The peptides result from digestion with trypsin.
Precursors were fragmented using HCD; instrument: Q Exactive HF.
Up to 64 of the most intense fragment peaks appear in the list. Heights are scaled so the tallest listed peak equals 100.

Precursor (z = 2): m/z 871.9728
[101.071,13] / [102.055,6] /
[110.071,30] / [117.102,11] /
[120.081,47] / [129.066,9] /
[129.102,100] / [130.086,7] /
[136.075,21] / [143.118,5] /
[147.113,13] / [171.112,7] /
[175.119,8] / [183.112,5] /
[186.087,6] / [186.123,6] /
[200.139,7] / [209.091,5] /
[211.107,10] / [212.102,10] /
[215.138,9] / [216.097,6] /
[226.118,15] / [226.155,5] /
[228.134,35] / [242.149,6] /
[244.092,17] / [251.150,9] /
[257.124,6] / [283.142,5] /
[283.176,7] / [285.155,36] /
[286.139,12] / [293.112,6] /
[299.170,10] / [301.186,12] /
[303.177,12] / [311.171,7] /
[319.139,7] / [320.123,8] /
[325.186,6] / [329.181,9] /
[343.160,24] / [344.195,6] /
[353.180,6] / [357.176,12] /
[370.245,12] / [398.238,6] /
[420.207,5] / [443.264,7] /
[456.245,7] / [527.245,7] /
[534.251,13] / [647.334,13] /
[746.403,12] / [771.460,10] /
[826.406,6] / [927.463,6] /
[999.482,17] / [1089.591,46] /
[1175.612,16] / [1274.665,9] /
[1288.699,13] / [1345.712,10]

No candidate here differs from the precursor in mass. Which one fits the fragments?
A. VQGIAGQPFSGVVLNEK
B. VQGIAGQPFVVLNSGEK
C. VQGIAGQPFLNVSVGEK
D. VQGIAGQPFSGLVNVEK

B, i.e. VQGIAGQPFVVLNSGEK.

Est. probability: 99%
Ion assignments:
129.102,y1-H2O
120.081,imm F
1089.591,y10
285.155,b3
228.134,b2
647.334,y6
147.113,y1
101.071,imm Q
534.251,y5
746.403,y7
370.245,a4
299.170,internal QGI
211.107,b2-NH3
1345.712,y13
1274.665,y12
200.139,a2
130.086,y1-NH3
443.264,internal PFVV
257.124,internal AGQ
102.055,imm E
344.195,internal PFV
398.238,b4
242.149,internal GIA
420.207,y4